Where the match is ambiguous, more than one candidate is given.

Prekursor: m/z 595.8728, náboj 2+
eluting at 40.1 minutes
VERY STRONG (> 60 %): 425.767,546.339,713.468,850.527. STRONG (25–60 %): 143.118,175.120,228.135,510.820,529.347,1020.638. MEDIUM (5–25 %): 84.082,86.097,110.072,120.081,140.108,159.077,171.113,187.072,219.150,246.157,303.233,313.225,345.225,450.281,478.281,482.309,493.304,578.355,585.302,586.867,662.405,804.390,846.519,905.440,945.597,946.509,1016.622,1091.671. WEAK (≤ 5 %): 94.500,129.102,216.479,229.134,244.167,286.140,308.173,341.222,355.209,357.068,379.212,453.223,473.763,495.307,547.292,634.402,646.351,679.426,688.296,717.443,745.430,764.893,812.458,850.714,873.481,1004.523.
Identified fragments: 175.120 (y1 +R), 246.157 (y2 +A), 345.225 (y3 +V), 529.347 (y4 +K[Propionyl]), 713.468 (y5 +K[Propionyl]), 850.527 (y6 +H), 425.767 (y6^2), 482.309 (y7^2 +I), 1020.638 (y8 +G), 510.820 (y8^2), 1091.671 (y9 +A), 546.339 (y9^2), 171.113 (b2 +VA), 228.135 (b3 +G), 341.222 (b4 +I), 478.281 (b5 +H), 662.405 (b6 +K[Propionyl]), 846.519 (b7 +K[Propionyl]), 945.597 (b8 +V), 1016.622 (b9 +A), 143.118 (a2), 313.225 (a4), 450.281 (a5), 634.402 (a6), 586.867 (parent-18^2), 308.173 (internal GIH), 379.212 (internal AGIH), 86.097 (L/I immonium), 110.072 (H immonium)
Assignment: VAGIHK[Propionyl]K[Propionyl]VAR
Reliability: probable
Not ruled out: n/a
Modified residues: propionylation on K6 and propionylation on K7; Precursor mass error: +1.3 ppm; Intensity explained: 79%; Bond coverage: 9 of 9; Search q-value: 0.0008; Observed mass: 1189.731 Da

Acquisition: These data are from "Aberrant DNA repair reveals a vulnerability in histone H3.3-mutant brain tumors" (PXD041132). Organism of origin: Homo sapiens. Conditions of this sample: strain: U2OS; material: cells (histone gel bands from total extract). The protein sample was treated with trypsin for digestion. For these measurements the instrument was Q Exactive HF and fragmentation was done by HCD.